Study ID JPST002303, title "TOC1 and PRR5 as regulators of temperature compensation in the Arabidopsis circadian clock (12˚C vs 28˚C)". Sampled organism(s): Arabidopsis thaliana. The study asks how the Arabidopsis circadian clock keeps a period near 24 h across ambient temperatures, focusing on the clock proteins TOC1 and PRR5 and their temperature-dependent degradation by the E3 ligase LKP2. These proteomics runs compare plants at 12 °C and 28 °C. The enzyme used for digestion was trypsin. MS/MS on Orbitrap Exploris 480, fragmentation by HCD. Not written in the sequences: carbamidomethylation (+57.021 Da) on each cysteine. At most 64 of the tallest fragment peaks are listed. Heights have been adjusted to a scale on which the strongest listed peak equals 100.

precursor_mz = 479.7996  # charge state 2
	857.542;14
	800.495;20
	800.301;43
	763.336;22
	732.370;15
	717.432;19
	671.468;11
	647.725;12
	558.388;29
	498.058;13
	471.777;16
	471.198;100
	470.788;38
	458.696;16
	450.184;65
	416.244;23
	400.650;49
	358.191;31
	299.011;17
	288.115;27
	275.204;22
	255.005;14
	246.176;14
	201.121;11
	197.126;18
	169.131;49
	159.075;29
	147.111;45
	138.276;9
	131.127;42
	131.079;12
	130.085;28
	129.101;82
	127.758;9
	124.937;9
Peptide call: TGEIVALKK - 99%
Matched intensity: 35%; Bond coverage: 6 of 8; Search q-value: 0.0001; Observed mass: 957.585 Da
Labelled peaks:
mz,ion
147.111,y1
275.204,y2
558.388,y5
671.468,y6
857.542,y8
159.075,b2
288.115,b3
129.101,y1-H2O
130.085,y1-NH3
131.079,a2
470.788,p-H2O++